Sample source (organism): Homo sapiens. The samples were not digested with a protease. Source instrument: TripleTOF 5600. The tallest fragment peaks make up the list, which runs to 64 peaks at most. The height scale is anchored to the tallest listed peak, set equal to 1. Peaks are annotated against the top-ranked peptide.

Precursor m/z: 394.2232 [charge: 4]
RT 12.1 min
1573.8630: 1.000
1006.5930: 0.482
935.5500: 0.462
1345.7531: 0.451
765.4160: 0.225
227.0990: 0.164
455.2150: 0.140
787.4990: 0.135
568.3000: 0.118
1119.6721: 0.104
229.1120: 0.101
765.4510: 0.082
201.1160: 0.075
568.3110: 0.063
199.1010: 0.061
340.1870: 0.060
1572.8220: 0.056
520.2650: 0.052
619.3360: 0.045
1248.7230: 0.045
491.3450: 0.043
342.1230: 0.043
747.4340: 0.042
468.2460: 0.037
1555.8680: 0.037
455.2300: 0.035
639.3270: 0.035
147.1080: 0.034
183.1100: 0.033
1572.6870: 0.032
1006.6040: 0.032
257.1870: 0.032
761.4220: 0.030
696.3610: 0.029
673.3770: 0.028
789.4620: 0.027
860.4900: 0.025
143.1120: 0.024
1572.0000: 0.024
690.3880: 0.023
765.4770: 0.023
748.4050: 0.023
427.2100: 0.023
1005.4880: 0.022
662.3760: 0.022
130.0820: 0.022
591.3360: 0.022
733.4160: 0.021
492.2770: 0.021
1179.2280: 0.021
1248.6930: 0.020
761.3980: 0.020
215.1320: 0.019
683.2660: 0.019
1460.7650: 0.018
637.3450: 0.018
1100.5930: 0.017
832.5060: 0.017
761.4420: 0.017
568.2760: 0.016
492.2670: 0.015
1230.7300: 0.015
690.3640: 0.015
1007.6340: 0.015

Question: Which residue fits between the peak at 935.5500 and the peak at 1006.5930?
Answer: The two peaks differ by 71.0430; this matches alanine (A), residue mass 71.0371.

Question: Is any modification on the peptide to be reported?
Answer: No reportable modification.

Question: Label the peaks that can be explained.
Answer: [(147.1080, "y1"), (765.4510, "y6"), (935.5500, "y8"), (1006.5930, "y9"), (1119.6721, "y10"), (1248.6930, "y11"), (1345.7531, "y12"), (673.3770, "y12(2+)"), (1460.7650, "y13"), (229.1120, "b2"), (455.2150, "b4"), (568.3000, "b5"), (639.3270, "b6"), (696.3610, "b7"), (130.0820, "y1-17"), (747.4340, "y6-18"), (748.4050, "y6-17"), (860.4900, "y7-18"), (1230.7300, "y11-18"), (201.1160, "a2"), (1573.8630, "parent"), (227.0990, "internal PE"), (340.1870, "internal PEL"), (468.2460, "internal PELAG"), (520.2650, "internal PREH"), (619.3360, "internal PREHV")]

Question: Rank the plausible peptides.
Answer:
* LDPELAGIPREHVK: 0.90
* PLEDLAGLKELFQT: 0.05
Another sequence also explains some of the peaks.

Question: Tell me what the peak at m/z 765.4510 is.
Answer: Ion: y6. m/z: 765.4510. Corresponds to the last 6 residues (PREHVK), charge 1+.

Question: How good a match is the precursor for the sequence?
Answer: By calculation the m/z is 394.2229, which means an error of +0.8 ppm.